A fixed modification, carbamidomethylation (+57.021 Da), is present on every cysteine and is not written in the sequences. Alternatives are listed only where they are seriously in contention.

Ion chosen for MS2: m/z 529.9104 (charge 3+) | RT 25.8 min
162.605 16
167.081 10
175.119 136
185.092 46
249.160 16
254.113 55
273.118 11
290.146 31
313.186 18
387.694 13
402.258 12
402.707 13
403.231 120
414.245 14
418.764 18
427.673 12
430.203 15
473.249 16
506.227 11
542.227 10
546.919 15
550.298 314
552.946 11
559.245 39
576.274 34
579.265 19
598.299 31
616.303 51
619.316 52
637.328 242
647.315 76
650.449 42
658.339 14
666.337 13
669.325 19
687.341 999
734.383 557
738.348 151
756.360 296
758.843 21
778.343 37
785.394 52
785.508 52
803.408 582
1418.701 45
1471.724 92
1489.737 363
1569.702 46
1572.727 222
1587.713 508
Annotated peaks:
  175.12 y1 +R
  290.15 y2 +D
  403.23 y3 +L
  550.30 y4 +F
  637.33 y5 +S
  734.38 y6 +P
  758.84 y12(2+)
  506.23 y12(3+)
  430.20 b4
  559.25 b5 +E
  687.34 b6 +K
  427.67 b7(2+) +S(ph)
  273.12 y2-17
  619.32 y5-18
  803.41 y7-98
  666.34 y11-98(2+)
  1418.70 y12-98
  669.33 b6-18
  756.36 b7-98
  1587.71 precursor
  167.08 PS-18 internal
  185.09 PS internal
  414.25 REK internal
Suggested sequence: ASDREKS(ph)PSFLDR [confident, 99%]
Precursor mass error: +0.2 ppm
Matched intensity: 73%
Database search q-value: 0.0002
Protein match: Anion exchange protein (slc4a4a, A0A6P6K565)
Residues: 1065-1077
Order not shown by the fragments: S2-R4

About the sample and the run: The sample was taken from Carassius carassius. The sample: material: brain; extract: phosphopeptides (TiO2 enrichment). Protease: trypsin. The mass spectrometer was Q Exactive.